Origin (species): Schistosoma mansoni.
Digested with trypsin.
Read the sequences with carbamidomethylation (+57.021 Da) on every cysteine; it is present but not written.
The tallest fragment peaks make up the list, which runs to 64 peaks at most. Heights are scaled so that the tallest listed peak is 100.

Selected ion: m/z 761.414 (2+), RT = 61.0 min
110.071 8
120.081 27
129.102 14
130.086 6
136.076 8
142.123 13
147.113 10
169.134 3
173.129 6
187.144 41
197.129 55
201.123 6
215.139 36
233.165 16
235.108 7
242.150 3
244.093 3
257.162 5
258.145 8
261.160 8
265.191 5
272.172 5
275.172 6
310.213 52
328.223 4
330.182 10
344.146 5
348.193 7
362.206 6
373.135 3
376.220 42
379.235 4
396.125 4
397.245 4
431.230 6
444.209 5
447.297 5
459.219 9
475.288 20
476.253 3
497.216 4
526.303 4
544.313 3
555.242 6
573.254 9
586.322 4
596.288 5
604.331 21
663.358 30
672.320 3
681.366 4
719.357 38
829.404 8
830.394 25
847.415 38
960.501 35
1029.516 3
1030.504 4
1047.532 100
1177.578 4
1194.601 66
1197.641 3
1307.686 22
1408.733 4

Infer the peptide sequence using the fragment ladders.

Converting the precursor at m/z 761.414 (2+) to neutral mass gives 1520.813 Da.

y ions read from the C-terminal end; the starting point is water plus a proton (19.018):
y1 147.113: +128.095 = K
y2 275.172: +128.059 = Q
y3 376.220: +101.048 = T
y5 604.331: +228.111 = possibly D + L/I, or E + V, or M + P (order not shown)
y6 719.357: +115.026 = D
y7 847.415: +128.058 = Q
y8 960.501: +113.086 = L/I
y10 1194.601: +234.100 = possibly A + Y, or F + S, or H + P (order not shown)
y11 1307.686: +113.085 = L/I
y12 1408.733: +101.047 = T
Gap between the last y ion and the whole peptide (MH+): 113.09 = L/I

b series, reading in from the N-terminus, initial value a proton (1.007):
b2 215.139: +214.132 = possibly L/I + T (order not shown)
b3 328.223: +113.084 = L/I
b4 475.288: +147.065 = F
b? 1047.532: +572.244 = an unread stretch

b 475.288 plus y 960.501 differs from the neutral mass plus two protons by 87.04 = S
b 1047.532 plus y 604.331 differs from the neutral mass plus two protons by 129.03 = E
b 1047.532 plus y 376.220 differs from the neutral mass plus two protons by 99.08 = V

Matched to ITLFSLQDEVTQK, 1520.809 Da calc. The ladders do not distinguish L from I.

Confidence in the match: almost certain, 99%
Assigned peaks: 147.113 = y_1, 275.172 = y_2, 376.220 = y_3, 604.331 = y_5, 719.357 = y_6, 847.415 = y_7, 960.501 = y_8, 1194.601 = y_10, 1307.686 = y_11, 1408.733 = y_12, 215.139 = b_2, 328.223 = b_3, 475.288 = b_4, 1047.532 = b_9, 129.102 = y_1-H2O, 130.086 = y_1-NH3, 257.162 = y_2-H2O, 258.145 = y_2-NH3, 586.322 = y_5-H2O, 829.404 = y_7-H2O, 830.394 = y_7-NH3, 1177.578 = y_10-NH3, 197.129 = b_2-H2O, 310.213 = b_3-H2O, 544.313 = b_5-H2O, 1030.504 = b_9-NH3, 187.144 = a_2, 447.297 = a_4, 173.129 = int SL-CO, 201.123 = int SL, 233.165 = int LF-CO, 235.108 = int FS, 242.150 = int LQ, 244.093 = int QD, 261.160 = int LF, 330.182 = int LFS-H2O, 344.146 = int DEV, 348.193 = int LFS, 362.206 = int TLF, 373.135 = int QDE, 444.209 = int SLQD, 476.253 = int FSLQ, 120.081 = immonium F